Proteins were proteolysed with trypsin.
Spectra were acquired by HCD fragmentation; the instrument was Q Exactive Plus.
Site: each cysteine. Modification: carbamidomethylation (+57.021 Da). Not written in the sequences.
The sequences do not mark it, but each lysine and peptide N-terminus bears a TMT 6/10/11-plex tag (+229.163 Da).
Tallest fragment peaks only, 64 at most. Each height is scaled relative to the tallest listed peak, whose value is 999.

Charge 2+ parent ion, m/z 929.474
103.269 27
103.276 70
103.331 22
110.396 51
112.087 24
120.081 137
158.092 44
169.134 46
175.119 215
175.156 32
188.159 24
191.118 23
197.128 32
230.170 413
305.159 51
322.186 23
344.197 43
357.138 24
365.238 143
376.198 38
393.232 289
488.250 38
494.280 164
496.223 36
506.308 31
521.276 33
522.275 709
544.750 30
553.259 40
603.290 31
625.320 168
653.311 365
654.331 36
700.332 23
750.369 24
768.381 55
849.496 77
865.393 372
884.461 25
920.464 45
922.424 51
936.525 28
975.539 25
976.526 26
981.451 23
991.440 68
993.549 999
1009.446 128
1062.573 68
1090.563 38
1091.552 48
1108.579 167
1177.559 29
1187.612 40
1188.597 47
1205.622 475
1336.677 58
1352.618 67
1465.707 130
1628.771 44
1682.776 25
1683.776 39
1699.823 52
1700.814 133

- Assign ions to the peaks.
  - 112.087: imm(R-NH3)
- 120.081: imm(F)
- 158.092: y1-NH3
- 169.134: internal PV-CO
- 175.119: y1
- 197.128: internal PV
- 230.170: whole tag
- 305.159: y2-NH3
- 322.186: y2
- 344.197: internal PVF
- 357.138: internal PN[Deamidated]GS
- 365.238: a1
- 376.198: y3-NH3
- 393.232: b1
- 494.280: a2
- 506.308: y4
- 522.275: b2
- 553.259: internal PN[Deamidated]GSPV
- 625.320: a3
- 653.311: b3
- 750.369: b4
- 849.496: y7
- 865.393: b5
- 920.464: prec-H2O²⁺
- 922.424: b6
- 936.525: y8
- 975.539: y9-H2O
- 976.526: y9-NH3
- 981.451: a7
- 991.440: b7-H2O
- 993.549: y9
- 1009.446: b7
- 1090.563: y10-H2O
- 1091.552: y10-NH3
- 1108.579: y10
- 1187.612: y11-H2O
- 1188.597: y11-NH3
- 1205.622: y11
- 1336.677: y12
- 1352.618: b10
- 1465.707: b11

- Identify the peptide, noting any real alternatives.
  YEMPN[Deamidated]GSPVFIAFR [confident, 99%]